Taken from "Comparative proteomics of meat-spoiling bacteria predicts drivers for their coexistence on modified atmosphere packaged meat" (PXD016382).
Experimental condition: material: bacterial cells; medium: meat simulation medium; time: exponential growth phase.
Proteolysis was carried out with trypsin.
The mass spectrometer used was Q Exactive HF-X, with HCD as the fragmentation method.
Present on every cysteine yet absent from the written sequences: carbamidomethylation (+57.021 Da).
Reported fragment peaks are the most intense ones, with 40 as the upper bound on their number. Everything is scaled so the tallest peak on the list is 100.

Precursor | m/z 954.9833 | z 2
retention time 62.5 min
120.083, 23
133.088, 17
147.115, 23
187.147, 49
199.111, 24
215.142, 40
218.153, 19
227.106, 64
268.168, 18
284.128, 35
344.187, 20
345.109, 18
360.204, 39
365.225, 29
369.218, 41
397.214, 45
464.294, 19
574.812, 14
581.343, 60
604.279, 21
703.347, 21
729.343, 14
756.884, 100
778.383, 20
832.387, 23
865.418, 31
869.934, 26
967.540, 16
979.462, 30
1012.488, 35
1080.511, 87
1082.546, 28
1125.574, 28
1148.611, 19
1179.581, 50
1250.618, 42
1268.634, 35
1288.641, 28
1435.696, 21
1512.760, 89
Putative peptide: LGPEPFGEDFQLDVFAK
Match confidence: 0.99
Modifications: none
Elemental formula: C90H129N19O27
Theoretical neutral mass: 1907.9305 Da
Precursor mass error: +11.3 ppm
Cleavages seen: 9 of 16
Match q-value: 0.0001
Protein: Formamidopyrimidine-DNA glycosylase (mutM, A0A1D2JZZ8)
Matched peaks: 120.083 imm(F), 147.115 y1, 218.153 y2, 268.168 b3, 284.128 internal-GPE, 365.225 y3, 369.218 a4, 397.214 b4, 464.294 y4, 756.884 y13 2+, 869.934 y15 2+, 967.540 y8, 1250.618 y11-H2O, 1268.634 y11, 1512.760 y13
Likely co-fragmented peptide: TLEEGQAVTFEVEDGQR, charge 2, m/z 954.47; its peaks: 215.142 b2, 344.187 b3, 360.204 y3, 604.279 y5, 703.347 y6, 832.387 y7, 979.462 y8, 1080.511 y9, 1179.581 y10, 1435.696 y13